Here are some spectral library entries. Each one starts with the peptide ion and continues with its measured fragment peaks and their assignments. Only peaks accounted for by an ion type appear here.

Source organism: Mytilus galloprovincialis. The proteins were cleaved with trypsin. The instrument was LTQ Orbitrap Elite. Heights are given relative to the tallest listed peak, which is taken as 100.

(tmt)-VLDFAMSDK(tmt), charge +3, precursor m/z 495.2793
120.081,"29" imm F
230.170,"22" whole tag
376.274,"28" y1
557.347,"100" b3
578.332,"33" y3
704.417,"34" b4
775.455,"18" b5
How sure: highly likely, 95%

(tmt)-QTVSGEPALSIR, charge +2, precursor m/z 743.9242
175.119,"28" y1
230.170,"100" whole tag
330.235,"13" a1
459.277,"29" b2
558.348,"13" b3
656.410,"44" y6
702.396,"28" b5
803.444,"19" a6
831.442,"80" b6
929.509,"18" y9
1028.572,"17" y10
1129.624,"30" y11
How sure: almost certain, 99%

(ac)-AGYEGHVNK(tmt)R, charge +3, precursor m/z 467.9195
102.055,"3" imm E
110.071,"19" imm H
114.055,"17" b1
136.076,"100" imm Y
153.066,"3" b2-H2O
171.076,"4" b2
175.119,"13" y1
230.170,"15" whole tag
294.157,"2" internal GHV
306.121,"5" internal EGH-H2O
306.145,"2" a3
324.130,"10" internal EGH
470.289,"3" y6++
515.352,"3" y2-NH3
534.811,"4" y7++
629.392,"14" y3-NH3
644.850,"2" y9++
646.418,"4" y3
728.463,"13" y4-NH3
745.490,"5" y4
922.545,"2" y6-NH3
939.571,"3" y6
How sure: almost certain, 99%